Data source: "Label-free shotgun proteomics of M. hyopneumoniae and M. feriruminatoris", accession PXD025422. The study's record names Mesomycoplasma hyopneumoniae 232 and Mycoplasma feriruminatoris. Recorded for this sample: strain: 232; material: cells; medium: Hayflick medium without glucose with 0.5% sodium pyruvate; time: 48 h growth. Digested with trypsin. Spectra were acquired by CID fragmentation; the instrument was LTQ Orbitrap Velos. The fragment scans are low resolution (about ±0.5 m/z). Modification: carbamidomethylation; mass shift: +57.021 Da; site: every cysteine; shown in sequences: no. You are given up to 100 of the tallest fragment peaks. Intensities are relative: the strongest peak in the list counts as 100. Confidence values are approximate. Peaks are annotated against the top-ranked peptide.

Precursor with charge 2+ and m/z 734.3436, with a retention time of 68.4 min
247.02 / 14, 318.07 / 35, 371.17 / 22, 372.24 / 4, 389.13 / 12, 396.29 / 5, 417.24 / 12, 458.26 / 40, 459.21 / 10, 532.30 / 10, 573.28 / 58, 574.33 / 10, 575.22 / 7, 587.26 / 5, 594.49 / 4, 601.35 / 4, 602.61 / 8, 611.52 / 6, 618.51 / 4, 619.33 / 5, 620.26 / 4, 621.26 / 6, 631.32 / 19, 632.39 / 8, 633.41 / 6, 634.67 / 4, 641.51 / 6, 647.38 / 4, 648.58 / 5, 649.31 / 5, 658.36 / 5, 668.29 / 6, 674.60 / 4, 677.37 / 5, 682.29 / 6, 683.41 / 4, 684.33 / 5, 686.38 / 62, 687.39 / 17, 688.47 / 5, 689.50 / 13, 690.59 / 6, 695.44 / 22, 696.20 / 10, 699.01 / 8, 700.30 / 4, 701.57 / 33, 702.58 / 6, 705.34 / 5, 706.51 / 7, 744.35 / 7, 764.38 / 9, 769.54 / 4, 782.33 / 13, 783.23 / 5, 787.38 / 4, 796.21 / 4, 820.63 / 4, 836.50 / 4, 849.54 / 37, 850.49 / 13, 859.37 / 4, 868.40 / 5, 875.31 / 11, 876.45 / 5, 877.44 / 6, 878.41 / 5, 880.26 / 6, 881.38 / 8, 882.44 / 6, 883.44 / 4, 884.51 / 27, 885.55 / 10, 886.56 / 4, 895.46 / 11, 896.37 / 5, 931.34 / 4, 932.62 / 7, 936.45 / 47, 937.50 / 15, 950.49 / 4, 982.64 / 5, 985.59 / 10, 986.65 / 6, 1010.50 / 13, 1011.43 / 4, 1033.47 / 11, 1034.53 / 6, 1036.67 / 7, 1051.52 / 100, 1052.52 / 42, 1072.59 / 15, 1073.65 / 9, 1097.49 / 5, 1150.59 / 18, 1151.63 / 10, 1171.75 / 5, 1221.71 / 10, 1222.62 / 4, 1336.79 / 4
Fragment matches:
- 371.17: y3 +PVR
- 458.26: y4 +S
- 573.28: y5 +D
- 686.38: y6 +I
- 849.54: y7 +Y
- 936.45: y8 +S
- 1051.52: y9 +D
- 1150.59: y10 +V
- 1221.71: y11 +A
- 247.02: b2 +MD
- 318.07: b3 +A
- 417.24: b4 +V
- 532.30: b5 +D
- 619.33: b6 +S
- 782.33: b7 +Y
- 895.46: b8 +I
- 1010.50: b9 +D
- 1097.49: b10 +S
- 1033.47: y9-H2O
- 764.38: b7-H2O
- 877.44: b8-H2O
- 389.13: a4
- 372.24: y3 isotope
- 459.21: y4 isotope
- 574.33: y5 isotope
- 687.39: y6 isotope
- 783.23: b7 isotope
- 850.49: y7 isotope
- 878.41: b8-H2O isotope
- 896.37: b8 isotope
- 937.50: y8 isotope
- 1011.43: b9 isotope
- 1052.52: y9 isotope
- 1151.63: y10 isotope
- 1222.62: y11 isotope
Possible sequences:
* MDAVDSYIDSPVR (99%)
Formula: C62H98N16O23S
Theoretical neutral mass: 1466.6711 Da
Mass error: +1.0 ppm
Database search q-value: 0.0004
Protein: Elongation factor Tu (tuf, Q600B6)
Neutral mass: 1466.673 Da
Order not fixed by the main ion series: M1-D2, P11-R13